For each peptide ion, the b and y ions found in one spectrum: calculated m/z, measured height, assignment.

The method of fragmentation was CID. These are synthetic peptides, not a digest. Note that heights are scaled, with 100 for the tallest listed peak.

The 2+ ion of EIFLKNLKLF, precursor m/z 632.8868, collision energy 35
243.134=3 "b2+"
279.170=24 "y2+"
373.216=2 "b6++"
390.202=6 "b3+"
407.265=5 "y3+"
429.758=5 "b7++"
438.289=2 "y7++"
493.805=27 "b8++"
503.286=3 "b4+"
511.823=15 "y8++"
520.349=2 "y4+"
550.347=100 "b9++"
568.366=7 "y9++"
745.424=1 "b6+"
762.487=8 "y6+"
858.508=8 "b7+"
875.571=5 "y7+"
986.603=52 "b8+"
1022.640=7 "y8+"
1099.687=25 "b9+"

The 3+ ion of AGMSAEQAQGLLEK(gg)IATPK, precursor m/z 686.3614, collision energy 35
244.166=14 "y2+"
260.106=2 "b3+"
345.213=34 "y3+"
347.138=6 "b4+"
386.240=2 "y6++"
416.250=6 "y4+"
418.175=8 "b5+"
450.761=2 "y7++"
507.303=13 "y8++"
529.334=11 "y5+"
547.218=7 "b6+"
563.845=3 "y9++"
592.356=13 "y10++"
656.385=7 "y11++"
675.277=17 "b7+"
691.904=5 "y12++"
746.314=9 "b8+"
755.933=27 "y13++"
764.875=4 "b14++"
771.472=9 "y6+"
820.454=51 "y14++"
821.417=54 "b15++"
855.973=42 "y15++"
856.935=55 "b16++"
874.372=6 "b9+"
899.489=96 "y16++"
900.515=100 "y7+"
907.459=17 "b17++"
931.394=4 "b10+"
955.986=4 "b18++"
965.009=15 "y17++"
993.520=9 "y18++"
1013.599=6 "y8+"
1044.478=8 "b11+"
1126.683=1 "y9+"
1157.562=4 "b12+"
1183.704=3 "y10+"
1286.604=2 "b13+"
1311.763=1 "y11+"

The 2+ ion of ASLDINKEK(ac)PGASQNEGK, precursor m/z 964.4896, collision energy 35
387.187=2 "b4+"
447.220=4 "y4+"
500.271=2 "b5+"
575.278=1 "y5+"
614.314=2 "b6+"
657.836=1 "y12++"
662.310=12 "y6+"
714.857=6 "y13++"
733.348=3 "y7+"
741.383=2 "b14++"
742.409=4 "b7+"
771.400=22 "y14++"
790.369=6 "y8+"
828.913=6 "y15++"
871.452=16 "b8+"
885.455=7 "y16++"
887.422=100 "y9+"
891.437=2 "b17++"
928.971=3 "y17++"
1041.557=55 "b9+"
1057.527=20 "y10+"
1138.610=1 "b10+"
1186.570=14 "y11+"
1266.669=8 "b12+"
1314.665=6 "y12+"
1353.701=2 "b13+"
1428.708=7 "y13+"
1481.759=2 "b14+"
1595.802=1 "b15+"
1724.845=3 "b16+"

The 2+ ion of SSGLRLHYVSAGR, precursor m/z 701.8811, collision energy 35
232.093=6 "b3+"
303.178=6 "y3+"
307.685=2 "b6++"
345.177=6 "b4+"
376.214=8 "b7++"
390.210=28 "y4+"
395.204=5 "y7++"
451.746=2 "y8++"
457.746=25 "b8++"
489.278=33 "y5+"
501.278=39 "b5+"
507.280=19 "b9++"
529.796=8 "y9++"
550.796=13 "b10++"
586.315=22 "b11++"
614.362=34 "b6+"
652.341=71 "y6+"
658.365=12 "y12++"
751.421=44 "b7+"
789.400=96 "y7+"
902.484=100 "y8+"
914.484=28 "b8+"
1013.553=44 "b9+"
1100.585=6 "b10+"
1171.669=8 "y10+"
1228.643=34 "b12+"

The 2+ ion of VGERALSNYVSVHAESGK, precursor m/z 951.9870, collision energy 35
291.166=6 "y3+"
420.209=7 "y4+"
442.241=4 "b4+"
491.246=19 "y5+"
495.754=2 "b9++"
513.278=2 "b5+"
545.288=2 "b10++"
588.804=1 "b11++"
595.794=1 "y11++"
626.362=6 "b6+"
628.305=44 "y6+"
639.310=1 "y12++"
695.852=2 "y13++"
706.868=20 "b13++"
713.394=6 "b7+"
727.373=10 "y7+"
731.370=3 "y14++"
742.386=30 "b14++"
806.908=51 "b15++"
809.421=18 "y15++"
814.405=43 "y8+"
827.437=11 "b8+"
850.424=37 "b16++"
873.942=6 "y16++"
878.934=30 "b17++"
902.453=10 "y17++"
913.474=14 "y9+"
990.500=19 "b9+"
1076.537=8 "y10+"
1089.569=56 "b10+"
1176.601=18 "b11+"
1190.580=4 "y11+"
1275.669=100 "b12+"
1277.612=11 "y12+"
1390.696=2 "y13+"
1412.728=43 "b13+"
1461.733=7 "y14+"
1483.765=19 "b14+"
1612.808=14 "b15+"
1699.840=1 "b16+"